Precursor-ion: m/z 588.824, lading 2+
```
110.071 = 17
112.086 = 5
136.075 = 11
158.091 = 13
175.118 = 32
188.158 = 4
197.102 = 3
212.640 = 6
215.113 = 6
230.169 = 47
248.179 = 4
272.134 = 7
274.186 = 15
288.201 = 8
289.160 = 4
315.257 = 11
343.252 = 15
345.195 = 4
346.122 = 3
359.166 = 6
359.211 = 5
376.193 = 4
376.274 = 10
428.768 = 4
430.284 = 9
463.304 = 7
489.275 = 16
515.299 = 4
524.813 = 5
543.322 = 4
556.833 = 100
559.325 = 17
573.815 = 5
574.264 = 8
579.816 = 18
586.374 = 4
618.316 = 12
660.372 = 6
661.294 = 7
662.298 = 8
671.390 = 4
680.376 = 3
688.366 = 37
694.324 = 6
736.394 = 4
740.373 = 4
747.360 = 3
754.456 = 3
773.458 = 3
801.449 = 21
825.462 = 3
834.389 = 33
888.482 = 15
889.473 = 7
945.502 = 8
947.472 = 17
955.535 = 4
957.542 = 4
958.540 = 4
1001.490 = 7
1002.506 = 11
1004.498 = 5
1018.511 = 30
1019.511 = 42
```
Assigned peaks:
m/z 112.086: imm R-NH3
m/z 158.091: y1-NH3
m/z 175.118: y1
m/z 215.113: y2-NH3
m/z 230.169: tag ion
m/z 272.134: y3-NH3
m/z 289.160: y3
m/z 315.257: a1
m/z 343.252: b1
m/z 346.122: int(SEE)
m/z 359.166: y4-NH3
m/z 376.193: y4
m/z 430.284: b2
m/z 489.275: y5
m/z 559.325: b3
m/z 579.816: precursor-H2O^2
m/z 618.316: y6
m/z 660.372: a4
m/z 688.366: b4
m/z 747.360: y7
m/z 773.458: a5
m/z 801.449: b5
m/z 834.389: y8
m/z 888.482: b6
m/z 945.502: b7
Candidates, best first:
* (+229.16)-LSEELSGGR, probability 99%
PTMs: a TMT 6/10/11-plex tag on the N-terminus; Matched intensity: 47%; Cleavages seen: 8 of 8

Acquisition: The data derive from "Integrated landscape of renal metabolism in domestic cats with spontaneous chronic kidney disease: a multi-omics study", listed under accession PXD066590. The analysed material came from Felis catus. Proteolytic enzyme: trypsin. What were the spectra measured on? Orbitrap Fusion Lumos.